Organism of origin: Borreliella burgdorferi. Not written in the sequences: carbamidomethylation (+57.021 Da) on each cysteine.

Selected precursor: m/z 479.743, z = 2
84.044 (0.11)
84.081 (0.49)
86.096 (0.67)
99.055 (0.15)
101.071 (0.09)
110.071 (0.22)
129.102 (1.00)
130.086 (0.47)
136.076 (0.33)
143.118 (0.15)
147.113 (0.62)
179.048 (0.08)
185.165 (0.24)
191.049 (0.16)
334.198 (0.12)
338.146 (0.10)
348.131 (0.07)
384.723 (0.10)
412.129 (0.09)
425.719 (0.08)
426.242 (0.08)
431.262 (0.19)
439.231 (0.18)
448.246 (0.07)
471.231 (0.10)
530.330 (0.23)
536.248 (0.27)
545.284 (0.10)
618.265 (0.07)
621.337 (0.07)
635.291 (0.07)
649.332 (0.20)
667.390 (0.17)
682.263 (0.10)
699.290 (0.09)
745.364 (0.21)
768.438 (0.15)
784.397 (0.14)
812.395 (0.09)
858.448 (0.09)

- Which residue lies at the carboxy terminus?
  Lysine, i.e. K.

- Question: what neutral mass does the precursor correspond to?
  Taking the proton mass 1.00728 off the m/z and then multiplying by 2 gives 957.471 Da.

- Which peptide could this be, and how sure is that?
  #1 KGY(+79.97)VGNIK | 99%

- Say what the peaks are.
  147.11 [y1], 431.26 [y4], 530.33 [y5], 699.29 [b6], 129.10 [y1-H2O], 130.09 [y1-NH3], 412.13 [b3-NH3], 682.26 [b6-NH3], 471.23 [prec-NH3^2+], 84.08 [imm K-NH3], 86.10 [imm L/I], 136.08 [imm Y]

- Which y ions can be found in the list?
  y1, y4 and y5.